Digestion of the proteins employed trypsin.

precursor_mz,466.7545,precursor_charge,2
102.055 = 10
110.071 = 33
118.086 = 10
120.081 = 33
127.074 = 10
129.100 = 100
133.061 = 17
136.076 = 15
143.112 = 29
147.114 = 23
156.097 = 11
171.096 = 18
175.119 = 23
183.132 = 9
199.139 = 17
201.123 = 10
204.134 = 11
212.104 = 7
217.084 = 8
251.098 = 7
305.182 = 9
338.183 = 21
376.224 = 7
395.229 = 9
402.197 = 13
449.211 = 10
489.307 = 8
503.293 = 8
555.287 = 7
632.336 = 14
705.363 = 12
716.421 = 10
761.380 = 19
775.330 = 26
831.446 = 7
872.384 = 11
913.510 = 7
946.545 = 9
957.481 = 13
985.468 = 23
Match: TDNLLATGK (high)
Modified residues: none
Monoisotopic mass: 931.4975 Da
Error: -3.2 ppm
Explained intensity: 13%
Cleavages seen: 7 of 8
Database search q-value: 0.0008
Precursor neutral mass: 931.494 Da
Termini: one end was not made by the enzyme
Residues whose order the peaks leave open: N3-L4
Matched peaks: 147.114 = y1 | 204.134 = y2 | 217.084 = b2 | 305.182 = y3 | 376.224 = y4 | 489.307 = y5 | 716.421 = y7 | 831.446 = y8